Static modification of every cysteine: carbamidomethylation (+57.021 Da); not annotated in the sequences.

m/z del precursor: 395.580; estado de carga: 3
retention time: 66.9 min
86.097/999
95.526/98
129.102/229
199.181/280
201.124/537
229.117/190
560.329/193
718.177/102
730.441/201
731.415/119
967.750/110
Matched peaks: 560.329 y5, 730.441 y7, 129.102 y1-H2O, 199.181 a2, 201.124 int(ID-CO), 229.117 int(ID), 86.097 imm(L/I)
Likeliest peptide: LIDLGLGLKDK
Confidence in the match: low
Precursor neutral mass: 1183.718 Da

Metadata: Organisms in this study: Streptococcus pneumoniae TIGR4 and Streptococcus pneumoniae D39. The sample: strain: D39; genotype: wild type; material: cell lysate; extract: size-exclusion fractions 4-5, >10 kDa, SDS-PAGE band. Digestion protease: trypsin. Instrument used: Q Exactive HF.